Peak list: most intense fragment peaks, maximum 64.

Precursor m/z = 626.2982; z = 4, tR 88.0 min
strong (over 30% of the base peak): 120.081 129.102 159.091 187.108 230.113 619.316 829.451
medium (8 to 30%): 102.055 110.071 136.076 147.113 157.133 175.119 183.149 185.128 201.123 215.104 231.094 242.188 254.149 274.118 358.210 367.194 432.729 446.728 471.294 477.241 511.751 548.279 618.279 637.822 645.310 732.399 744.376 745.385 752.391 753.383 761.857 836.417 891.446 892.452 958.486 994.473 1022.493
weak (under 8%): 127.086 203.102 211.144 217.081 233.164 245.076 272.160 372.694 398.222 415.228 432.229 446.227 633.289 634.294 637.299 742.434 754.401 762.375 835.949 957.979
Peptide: DVEDEEDWIREKEPIAASTNR, probability 99%
Formula: C105H164N30O41
Precursor mass error: -1.3 ppm
Bond coverage: 11 of 20
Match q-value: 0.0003
Residues whose order the peaks leave open: D1-V2, E3-D4, E6-D7, W8-K12, S18-N20
Explained peaks:
mz,ion
102.055,E immonium
159.091,W immonium
175.119,y1
187.108,a2
215.104,b2
230.113,int(AAS)
415.228,y8 2+
477.241,y4
548.279,y5
619.316,y6
732.399,y7
829.451,y8
835.949,y14 2+
957.979,y16 2+
958.486,y9
1022.493,y17 2+

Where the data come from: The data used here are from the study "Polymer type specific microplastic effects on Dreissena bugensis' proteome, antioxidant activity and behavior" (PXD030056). The origin of the sample is Dreissena rostriformis bugensis. Protease: trypsin. The mass spectrometer was Q Exactive HF-X.